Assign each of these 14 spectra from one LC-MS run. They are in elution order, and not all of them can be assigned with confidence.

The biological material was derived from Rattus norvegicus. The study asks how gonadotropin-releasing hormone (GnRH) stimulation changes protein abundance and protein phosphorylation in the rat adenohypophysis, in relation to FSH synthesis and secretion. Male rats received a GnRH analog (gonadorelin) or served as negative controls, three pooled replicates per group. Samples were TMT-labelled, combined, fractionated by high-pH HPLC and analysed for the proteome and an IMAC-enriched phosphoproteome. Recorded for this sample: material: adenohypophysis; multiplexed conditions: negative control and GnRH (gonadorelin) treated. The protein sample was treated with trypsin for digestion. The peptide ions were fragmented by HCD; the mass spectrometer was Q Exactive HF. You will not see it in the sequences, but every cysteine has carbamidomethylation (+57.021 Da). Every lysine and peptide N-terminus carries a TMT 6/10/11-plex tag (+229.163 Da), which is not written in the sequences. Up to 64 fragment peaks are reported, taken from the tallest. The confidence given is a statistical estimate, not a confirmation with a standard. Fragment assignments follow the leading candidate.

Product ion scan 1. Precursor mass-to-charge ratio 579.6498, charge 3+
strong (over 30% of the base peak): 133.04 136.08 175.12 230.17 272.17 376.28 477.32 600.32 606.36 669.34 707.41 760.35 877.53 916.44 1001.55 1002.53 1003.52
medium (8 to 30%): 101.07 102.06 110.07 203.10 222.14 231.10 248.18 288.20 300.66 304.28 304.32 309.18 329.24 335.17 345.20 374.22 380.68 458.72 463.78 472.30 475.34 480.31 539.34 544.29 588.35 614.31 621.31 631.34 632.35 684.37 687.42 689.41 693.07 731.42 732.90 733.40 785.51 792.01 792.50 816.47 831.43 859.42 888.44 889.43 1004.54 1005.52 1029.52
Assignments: 477.32 (y2) | 376.28 (y1) | 230.17 (cleaved tag) | 760.35 (b5) | 916.44 (b7) | 707.41 (y4) | 606.36 (y3) | 600.32 (b4) | 133.04 (imm C(cam)) | 374.22 (b2) | 859.42 (b6) | 689.41 (y4-H2O) | 831.43 (a6) | 102.06 (imm E) | 1029.52 (b8) | 588.35 (y3-H2O)
Potential peptides:
  GSPECVGLTETK selected as M+1 0.99

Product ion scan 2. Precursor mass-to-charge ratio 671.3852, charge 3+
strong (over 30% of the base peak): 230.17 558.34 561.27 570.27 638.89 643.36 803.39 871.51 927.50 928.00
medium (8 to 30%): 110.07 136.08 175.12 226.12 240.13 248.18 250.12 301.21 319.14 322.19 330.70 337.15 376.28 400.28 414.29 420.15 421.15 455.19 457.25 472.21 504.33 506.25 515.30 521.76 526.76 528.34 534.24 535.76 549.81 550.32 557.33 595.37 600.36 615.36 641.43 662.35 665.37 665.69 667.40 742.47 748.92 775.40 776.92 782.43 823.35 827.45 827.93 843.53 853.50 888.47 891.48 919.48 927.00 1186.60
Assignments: 230.17 (cleaved tag) | 376.28 (y1) | 515.30 (b3) | 748.92 (y8 2+) | 301.21 (b1) | 667.40 (y3) | 782.43 (y4) | 665.37 (precursor-NH3 3+) | 504.33 (y2) | 615.36 (b7 2+) | 136.08 (imm Y) | 400.28 (b2)
Potential peptides:
  AVDLEKDDYQK selected as M+1 0.90

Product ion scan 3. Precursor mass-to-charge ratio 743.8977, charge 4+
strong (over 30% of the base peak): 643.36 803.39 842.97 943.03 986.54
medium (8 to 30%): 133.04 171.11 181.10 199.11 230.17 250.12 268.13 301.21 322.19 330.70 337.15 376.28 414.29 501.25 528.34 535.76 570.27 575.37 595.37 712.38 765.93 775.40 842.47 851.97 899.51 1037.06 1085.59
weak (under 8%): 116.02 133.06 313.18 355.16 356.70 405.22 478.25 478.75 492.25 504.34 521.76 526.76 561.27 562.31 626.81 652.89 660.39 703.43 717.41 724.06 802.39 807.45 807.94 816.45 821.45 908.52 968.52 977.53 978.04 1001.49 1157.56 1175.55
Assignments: nothing assigned
Potential peptides: no confident match

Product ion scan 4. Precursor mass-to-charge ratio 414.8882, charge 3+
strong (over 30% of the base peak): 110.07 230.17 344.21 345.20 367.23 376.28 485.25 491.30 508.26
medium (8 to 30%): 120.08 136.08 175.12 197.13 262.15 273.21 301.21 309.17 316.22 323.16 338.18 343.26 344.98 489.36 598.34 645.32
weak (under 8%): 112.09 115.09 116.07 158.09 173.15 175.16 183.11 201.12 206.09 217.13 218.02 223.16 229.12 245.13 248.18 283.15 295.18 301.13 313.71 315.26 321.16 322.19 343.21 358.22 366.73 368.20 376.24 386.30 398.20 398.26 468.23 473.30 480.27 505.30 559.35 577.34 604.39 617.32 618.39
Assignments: 110.07 (imm H) | 508.26 (b2) | 345.20 (b1) | 230.17 (cleaved tag) | 485.25 (y3) | 598.34 (y4) | 175.12 (y1) | 645.32 (b3) | 120.08 (imm F) | 136.08 (imm Y) | 323.16 (b3 2+) | 338.18 (y2) | 321.16 (y2-NH3) | 158.09 (y1-NH3) | 617.32 (a3) | 368.20 (y5 2+) | 301.13 (internal YH) | 468.23 (y3-NH3) | 480.27 (a2) | 112.09 (imm R-NH3)
Potential peptides:
  N[+0.9840]YHIFYR 0.98

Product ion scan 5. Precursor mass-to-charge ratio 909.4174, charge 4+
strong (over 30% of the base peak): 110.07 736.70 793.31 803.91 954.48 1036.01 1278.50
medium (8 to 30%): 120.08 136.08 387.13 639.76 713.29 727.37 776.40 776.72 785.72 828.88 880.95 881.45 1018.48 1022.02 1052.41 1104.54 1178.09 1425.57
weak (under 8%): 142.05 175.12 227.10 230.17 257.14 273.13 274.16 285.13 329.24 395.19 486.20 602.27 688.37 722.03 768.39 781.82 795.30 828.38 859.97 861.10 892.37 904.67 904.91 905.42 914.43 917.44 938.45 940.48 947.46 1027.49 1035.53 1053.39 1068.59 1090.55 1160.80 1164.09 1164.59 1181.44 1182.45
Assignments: 1278.50 (y10) | 110.07 (imm H) | 1036.01 (b14 2+) | 793.31 (y6) | 736.70 (b15 3+) | 803.91 (b10 2+) | 954.48 (b13 2+) | 785.72 (b16 3+) | 1104.54 (b15 2+) | 639.76 (y10 2+) | 1425.57 (y11) | 881.45 (b12 2+ isotope) | 1052.41 (y8) | 120.08 (imm F) | 136.08 (imm Y) | 1178.09 (b16 2+) | 713.29 (y11 2+) | 387.13 (internal PEC) | 880.95 (b12 2+) | 1018.48 (b7) | 230.17 (cleaved tag) | 285.13 (internal HF) | 768.39 (b9 2+) | 257.14 (internal HF-CO) | 892.37 (y7) | 914.43 (b19 3+) | 329.24 (b1) | 947.46 (b20 3+) | 904.67 (precursor-NH3 4+) | 175.12 (y1) | 904.91 (precursor-NH3 4+ isotope) | 486.20 (internal PECV) | 688.37 (b8 2+) | 781.82 (y12 2+) | 227.10 (internal PE) | 1027.49 (b14-NH3 2+) | 602.27 (internal PGFYH)
Potential peptides:
  VTGQQCDKCAPGFYHFPECVPCSCNR selected as M+2 0.99

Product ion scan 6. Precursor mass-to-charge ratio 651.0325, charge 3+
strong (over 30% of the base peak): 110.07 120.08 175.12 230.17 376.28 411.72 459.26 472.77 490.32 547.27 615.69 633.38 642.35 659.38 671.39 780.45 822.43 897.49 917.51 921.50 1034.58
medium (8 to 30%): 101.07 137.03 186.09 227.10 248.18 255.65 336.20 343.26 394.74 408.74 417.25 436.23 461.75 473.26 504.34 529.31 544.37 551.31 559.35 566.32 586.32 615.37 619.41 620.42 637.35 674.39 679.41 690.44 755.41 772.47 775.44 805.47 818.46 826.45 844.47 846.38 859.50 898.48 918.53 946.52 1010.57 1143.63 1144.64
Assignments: 110.07 (imm H) | 230.17 (cleaved tag) | 376.28 (y1) | 780.45 (y4) | 633.38 (y3) | 921.50 (b8) | 822.43 (b7) | 120.08 (imm F) | 917.51 (y5) | 459.26 (y5 2+) | 1034.58 (b9) | 101.07 (imm Q) | 637.35 (b5) | 586.32 (b10 2+) | 504.34 (y2) | 775.44 (y12-H2O 2+) | 615.37 (y3-H2O)
Potential peptides:
  GD[-18.0106]GPVQGVIHFEQK 0.70
  another sequence or form 0.30

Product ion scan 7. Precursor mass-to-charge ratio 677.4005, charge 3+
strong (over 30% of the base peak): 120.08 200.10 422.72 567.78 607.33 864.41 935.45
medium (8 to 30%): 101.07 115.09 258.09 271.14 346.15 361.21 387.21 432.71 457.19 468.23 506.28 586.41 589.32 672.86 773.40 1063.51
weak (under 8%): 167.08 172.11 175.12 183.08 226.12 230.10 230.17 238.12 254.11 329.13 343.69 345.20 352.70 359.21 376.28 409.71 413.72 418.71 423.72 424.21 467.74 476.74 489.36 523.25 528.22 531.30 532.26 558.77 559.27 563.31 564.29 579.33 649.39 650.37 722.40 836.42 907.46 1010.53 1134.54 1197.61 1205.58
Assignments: nothing assigned
Potential peptides: none found

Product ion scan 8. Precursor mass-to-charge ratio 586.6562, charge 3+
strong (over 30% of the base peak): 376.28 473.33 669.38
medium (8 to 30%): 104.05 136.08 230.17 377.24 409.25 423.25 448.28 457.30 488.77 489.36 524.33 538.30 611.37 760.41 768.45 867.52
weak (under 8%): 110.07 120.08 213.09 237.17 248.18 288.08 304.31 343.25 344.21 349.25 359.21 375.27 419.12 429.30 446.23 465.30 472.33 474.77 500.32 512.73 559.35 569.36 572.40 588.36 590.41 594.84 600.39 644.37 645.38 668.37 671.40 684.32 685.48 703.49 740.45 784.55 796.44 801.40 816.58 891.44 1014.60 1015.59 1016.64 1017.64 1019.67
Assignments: 473.33 (y2) | 376.28 (y1) | 669.38 (b4) | 768.45 (b5) | 230.17 (cleaved tag) | 457.30 (b2) | 867.52 (b6) | 104.05 (imm M) | 760.41 (y5) | 237.17 (y2 2+) | 288.08 (internal N[+0.9840]GD) | 891.44 (y6) | 645.38 (y4) | 588.36 (y3) | 344.21 (b1) | 419.12 (internal MN[+0.9840]GD) | 446.23 (y6 2+) | 213.09 (internal PD) | 429.30 (a2) | 740.45 (a5)
Potential peptides:
  NLPDVVMN[+0.9840]GDPK 0.90

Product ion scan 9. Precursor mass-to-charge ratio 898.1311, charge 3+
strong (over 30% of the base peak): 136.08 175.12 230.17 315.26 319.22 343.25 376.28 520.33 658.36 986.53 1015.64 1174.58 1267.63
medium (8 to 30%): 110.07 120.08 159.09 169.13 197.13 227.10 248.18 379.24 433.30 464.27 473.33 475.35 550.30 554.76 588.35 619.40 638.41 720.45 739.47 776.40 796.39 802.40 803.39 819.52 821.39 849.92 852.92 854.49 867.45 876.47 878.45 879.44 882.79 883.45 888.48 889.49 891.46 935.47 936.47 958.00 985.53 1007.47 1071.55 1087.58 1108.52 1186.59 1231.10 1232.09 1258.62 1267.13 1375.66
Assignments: 230.17 (cleaved tag) | 376.28 (y1) | 520.33 (y3) | 1015.64 (y8) | 136.08 (imm Y) | 720.45 (y5) | 433.30 (y2) | 821.39 (b5) | 819.52 (y6) | 891.46 (precursor-NH3 3+) | 1007.47 (b6) | 619.40 (y4) | 985.53 (y16 2+) | 803.39 (b5-H2O) | 159.09 (imm W) | 1108.52 (b7)
Potential peptides:
  EVM[+15.9949]DTWTSQMGYPVVTVSGK selected as M+3 0.99

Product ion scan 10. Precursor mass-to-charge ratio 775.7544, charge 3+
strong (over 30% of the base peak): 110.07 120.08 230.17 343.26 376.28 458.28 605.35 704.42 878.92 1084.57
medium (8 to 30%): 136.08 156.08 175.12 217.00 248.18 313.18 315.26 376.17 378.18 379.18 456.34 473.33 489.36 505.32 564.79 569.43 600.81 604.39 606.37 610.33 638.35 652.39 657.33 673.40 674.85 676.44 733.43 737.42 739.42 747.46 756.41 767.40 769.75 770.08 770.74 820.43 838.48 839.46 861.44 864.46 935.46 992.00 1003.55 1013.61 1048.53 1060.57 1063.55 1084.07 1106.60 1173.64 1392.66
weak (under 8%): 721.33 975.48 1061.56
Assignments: 230.17 (cleaved tag) | 376.28 (y1) | 878.92 (y13 2+) | 343.26 (b1) | 456.34 (b2) | 569.43 (b3) | 505.32 (y2) | 770.08 (precursor-NH3 3+) | 992.00 (y15 2+) | 315.26 (a1) | 935.46 (y14 2+) | 769.75 (precursor-H2O 3+) | 604.39 (y3) | 1106.60 (y7) | 733.43 (y4) | 721.33 (y10-NH3 2+)
Potential peptides:
  ILLPNSSQDELMEVEK + a sodium ion in place of a proton (+21.982 Da) (site open) 0.90

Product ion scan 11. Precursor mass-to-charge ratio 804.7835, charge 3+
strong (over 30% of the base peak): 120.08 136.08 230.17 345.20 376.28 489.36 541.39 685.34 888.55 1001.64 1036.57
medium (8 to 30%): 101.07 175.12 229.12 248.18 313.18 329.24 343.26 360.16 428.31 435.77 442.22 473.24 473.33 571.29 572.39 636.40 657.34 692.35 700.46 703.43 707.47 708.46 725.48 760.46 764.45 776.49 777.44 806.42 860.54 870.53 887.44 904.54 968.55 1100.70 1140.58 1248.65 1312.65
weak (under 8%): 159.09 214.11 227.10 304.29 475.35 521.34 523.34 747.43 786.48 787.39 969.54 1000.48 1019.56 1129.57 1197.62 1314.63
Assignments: 376.28 (y1) | 136.08 (imm Y) | 541.39 (b3) | 888.55 (b6) | 230.17 (cleaved tag) | 1001.64 (b7) | 489.36 (y2) | 120.08 (imm F) | 707.47 (b5-H2O) | 636.40 (y3) | 725.48 (b5) | 1312.65 (y10) | 764.45 (y4) | 1100.70 (b8) | 428.31 (b2) | 1248.65 (y10-CH4SO) | 968.55 (y6) | 870.53 (b6-H2O) | 700.46 (y4-CH4SO) | 329.24 (b1) | 101.07 (imm Q) | 1197.62 (y9) | 747.43 (y4-NH3)
Potential peptides:
  VVLPSYLVN[+0.9840]GGDGFQM[+15.9949]IK 0.98

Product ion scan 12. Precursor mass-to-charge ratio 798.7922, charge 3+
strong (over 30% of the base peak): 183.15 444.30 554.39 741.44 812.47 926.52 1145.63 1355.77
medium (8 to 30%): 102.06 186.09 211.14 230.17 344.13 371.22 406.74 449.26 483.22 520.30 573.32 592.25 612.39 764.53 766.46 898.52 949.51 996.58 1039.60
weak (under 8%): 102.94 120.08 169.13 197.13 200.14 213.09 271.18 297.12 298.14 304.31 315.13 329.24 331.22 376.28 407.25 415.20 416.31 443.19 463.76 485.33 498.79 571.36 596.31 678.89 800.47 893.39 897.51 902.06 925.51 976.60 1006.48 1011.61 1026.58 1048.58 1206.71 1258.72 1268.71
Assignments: 926.52 (b7) | 1145.63 (y8) | 444.30 (b2) | 741.44 (b5) | 554.39 (internal PVK) | 183.15 (internal IP-CO) | 1355.77 (y10) | 812.47 (b6) | 1039.60 (b8) | 764.53 (internal PIPVK) | 612.39 (b4) | 573.32 (y8 2+) | 230.17 (cleaved tag) | 186.09 (internal AN) | 211.14 (internal IP) | 949.51 (y6) | 766.46 (internal PVKPD) | 898.52 (a7) | 344.13 (internal PDM) | 592.25 (y5) | 102.06 (imm E) | 483.22 (internal PAEAN) | 298.14 (internal PAE) | 1011.61 (a8) | 331.22 (b1) | 897.51 (internal PVKPDM) | 169.13 (internal PV-CO) | 443.19 (internal PDMV) | 213.09 (internal PD) | 197.13 (internal PV) | 596.31 (internal PAEANI) | 297.12 (internal EAN-H2O) | 416.31 (a2) | 315.13 (internal EAN) | 1048.58 (y7) | 1258.72 (y9) | 902.06 (b13 2+)
Potential peptides:
  TIPAEANIPIPVKPDMVM 0.99

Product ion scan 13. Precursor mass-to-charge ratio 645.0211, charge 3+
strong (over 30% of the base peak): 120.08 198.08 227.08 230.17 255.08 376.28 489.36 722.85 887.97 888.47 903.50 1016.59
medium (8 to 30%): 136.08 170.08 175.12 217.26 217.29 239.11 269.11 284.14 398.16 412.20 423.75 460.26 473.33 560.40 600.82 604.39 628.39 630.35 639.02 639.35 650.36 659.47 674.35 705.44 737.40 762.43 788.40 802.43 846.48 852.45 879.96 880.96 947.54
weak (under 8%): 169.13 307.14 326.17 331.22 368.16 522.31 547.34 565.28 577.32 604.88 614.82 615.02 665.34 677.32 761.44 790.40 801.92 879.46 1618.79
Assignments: nothing assigned
Potential peptides: no peptide assigned

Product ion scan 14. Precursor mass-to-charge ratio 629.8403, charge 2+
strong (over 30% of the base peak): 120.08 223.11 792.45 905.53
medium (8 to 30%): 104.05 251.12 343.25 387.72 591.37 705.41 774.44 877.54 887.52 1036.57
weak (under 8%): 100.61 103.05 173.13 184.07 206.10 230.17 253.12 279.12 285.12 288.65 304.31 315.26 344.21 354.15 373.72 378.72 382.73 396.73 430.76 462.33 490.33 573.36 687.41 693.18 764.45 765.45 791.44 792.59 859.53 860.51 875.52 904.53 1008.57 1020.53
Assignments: 120.08 (imm F) | 792.45 (b5) | 905.53 (b6) | 223.11 (y2) | 104.05 (imm M) | 774.44 (b5-H2O) | 705.41 (b4) | 1036.57 (b7) | 251.12 (internal MF-CO) | 877.54 (a6) | 887.52 (b6-H2O) | 343.25 (b1) | 591.37 (b3) | 490.33 (b2) | 764.45 (a5) | 279.12 (internal MF) | 230.17 (cleaved tag) | 354.15 (y3) | 315.26 (a1) | 687.41 (b4-H2O) | 573.36 (b3-H2O)
Potential peptides:
  IFTNSLMFG 0.99